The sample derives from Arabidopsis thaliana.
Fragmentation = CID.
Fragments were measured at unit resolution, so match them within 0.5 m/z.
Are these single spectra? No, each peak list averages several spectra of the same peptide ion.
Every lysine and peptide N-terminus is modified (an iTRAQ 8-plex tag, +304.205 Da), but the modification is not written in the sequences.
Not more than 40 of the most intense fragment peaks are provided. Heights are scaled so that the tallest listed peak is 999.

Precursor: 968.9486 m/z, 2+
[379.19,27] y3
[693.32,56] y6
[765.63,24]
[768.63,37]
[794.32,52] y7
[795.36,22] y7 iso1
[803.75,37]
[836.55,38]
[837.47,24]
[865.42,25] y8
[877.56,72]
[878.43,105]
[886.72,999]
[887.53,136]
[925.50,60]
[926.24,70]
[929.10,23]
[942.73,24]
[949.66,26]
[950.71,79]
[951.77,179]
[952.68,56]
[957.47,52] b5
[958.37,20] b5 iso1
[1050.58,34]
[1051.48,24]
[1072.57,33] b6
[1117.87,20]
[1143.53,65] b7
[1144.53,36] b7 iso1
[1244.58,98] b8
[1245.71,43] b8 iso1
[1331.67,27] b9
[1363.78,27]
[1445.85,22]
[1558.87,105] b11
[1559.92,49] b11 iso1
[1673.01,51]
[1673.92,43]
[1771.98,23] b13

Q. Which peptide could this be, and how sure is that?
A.
* FEDNFDATSNLNVM[+15.9949]: secure

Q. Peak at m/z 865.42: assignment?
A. The peak at m/z 865.42 is y8: the last 8 residues (ATSNLNVM), charge 1+.

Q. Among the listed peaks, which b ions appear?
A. b5, b6, b7, b8, b9, b11 and b13.